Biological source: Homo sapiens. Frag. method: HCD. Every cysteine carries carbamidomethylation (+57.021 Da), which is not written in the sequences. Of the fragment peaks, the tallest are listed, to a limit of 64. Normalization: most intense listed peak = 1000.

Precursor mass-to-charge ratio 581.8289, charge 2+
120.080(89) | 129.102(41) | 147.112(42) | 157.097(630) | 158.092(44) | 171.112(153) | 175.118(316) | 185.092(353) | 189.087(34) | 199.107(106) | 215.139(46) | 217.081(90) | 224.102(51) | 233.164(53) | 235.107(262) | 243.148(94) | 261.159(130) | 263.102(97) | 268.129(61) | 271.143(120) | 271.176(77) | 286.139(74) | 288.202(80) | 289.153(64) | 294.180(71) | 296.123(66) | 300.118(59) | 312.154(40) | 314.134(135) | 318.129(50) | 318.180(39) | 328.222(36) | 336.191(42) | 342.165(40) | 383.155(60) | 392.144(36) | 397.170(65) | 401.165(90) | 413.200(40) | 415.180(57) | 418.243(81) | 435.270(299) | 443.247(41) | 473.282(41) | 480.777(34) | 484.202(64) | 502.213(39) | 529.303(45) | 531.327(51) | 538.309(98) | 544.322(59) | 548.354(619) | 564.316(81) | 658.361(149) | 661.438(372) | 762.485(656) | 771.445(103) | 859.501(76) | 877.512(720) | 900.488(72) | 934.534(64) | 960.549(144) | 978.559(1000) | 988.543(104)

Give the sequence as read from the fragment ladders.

Precursor (2+) at m/z 581.8289: neutral mass 1161.643 Da.

y ions: C-terminus first, starting mass water plus a proton (19.018):
y1 175.118: +156.100 = R
y2 288.202: +113.084 = L/I
y3 435.270: +147.068 = F
y4 548.354: +113.084 = L/I
y5 661.438: +113.084 = L/I
y6 762.485: +101.047 = T
y7 877.512: +115.027 = D
y8 978.559: +101.047 = T
Between the last y ion and the whole peptide (MH+): 184.09 = maybe P + S; order not shown

Here is the b series, read from the N-terminus and starting from a proton (1.007):
b2 185.092: +184.085 = maybe P + S; order not shown
b3 286.139: +101.047 = T
b4 401.165: +115.026 = D
b5 502.213: +101.048 = T

So far the sequence reads <184.085>TDTLLFLR, with masses in place of the unread parts. Any L could be I.

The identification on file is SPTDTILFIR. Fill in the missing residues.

SP accounts for the 184.085 gap (calc. 184.085).
The whole peptide comes to 1161.639 Da, against 1161.643 measured.

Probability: 99%
Labelled peaks: 120.080 Imm-F | 157.097 a2 | 158.092 y1-NH3 | 171.112 int PT-CO | 175.118 y1 | 185.092 b2 | 189.087 int TD-CO | 199.107 int PT | 215.139 int TI | 217.081 int TD | 233.164 int LF-CO | 261.159 int LF | 268.129 b3-H2O | 271.176 y2-NH3 | 286.139 b3 | 288.202 y2 | 296.123 int PTD-H2O | 300.118 int TDT-H2O | 314.134 int PTD | 318.129 int TDT | 328.222 int TIL | 383.155 b4-H2O | 401.165 b4 | 415.180 int PTDT | 418.243 y3-NH3 | 435.270 y3 | 443.247 int DTIL | 480.777 y8-H2O^2 | 484.202 b5-H2O | 502.213 b5 | 529.303 y9-H2O^2 | 531.327 y4-NH3 | 538.309 y9^2 | 548.354 y4 | 661.438 y5 | 762.485 y6 | 859.501 y7-H2O | 877.512 y7 | 960.549 y8-H2O | 978.559 y8